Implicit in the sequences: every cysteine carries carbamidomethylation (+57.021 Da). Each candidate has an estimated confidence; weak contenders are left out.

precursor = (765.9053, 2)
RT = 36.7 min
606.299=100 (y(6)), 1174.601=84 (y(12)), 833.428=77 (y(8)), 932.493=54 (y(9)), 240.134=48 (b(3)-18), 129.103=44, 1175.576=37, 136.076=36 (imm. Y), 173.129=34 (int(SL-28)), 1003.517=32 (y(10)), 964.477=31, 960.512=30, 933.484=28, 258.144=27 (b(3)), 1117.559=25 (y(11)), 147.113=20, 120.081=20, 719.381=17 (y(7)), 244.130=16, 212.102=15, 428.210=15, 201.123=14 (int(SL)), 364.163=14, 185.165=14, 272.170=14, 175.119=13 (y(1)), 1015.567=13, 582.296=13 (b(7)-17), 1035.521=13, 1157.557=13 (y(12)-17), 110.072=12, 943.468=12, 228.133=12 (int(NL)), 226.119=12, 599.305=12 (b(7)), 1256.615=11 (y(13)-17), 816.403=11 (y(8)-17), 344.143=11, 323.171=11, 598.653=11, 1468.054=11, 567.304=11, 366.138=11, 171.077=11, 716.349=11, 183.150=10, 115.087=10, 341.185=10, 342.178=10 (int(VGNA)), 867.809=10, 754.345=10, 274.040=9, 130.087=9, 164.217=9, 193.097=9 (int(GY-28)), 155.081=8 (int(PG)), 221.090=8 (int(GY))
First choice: GSLVGNAVNLPGYGGR
Confidence: 99%
PTMs: none
Calculated monoisotopic mass: 1529.7950 Da
Bond coverage: 9 of 15
From protein: Glycosyltransferase, group 2 family protein (ANACAC_01271, B0MCI0)
Protein positions: 306-321
Taxon: Anaerostipes caccae
Stretches of unproven order: G1-L3, P11-G15

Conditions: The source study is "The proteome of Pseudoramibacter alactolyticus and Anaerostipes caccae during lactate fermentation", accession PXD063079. Organisms in this study: Anaerostipes caccae and Pseudoramibacter alactolyticus. Sample conditions: material: cells; time: mid-exponential phase. Protease for the digest: trypsin. These are HCD spectra acquired on Q Exactive.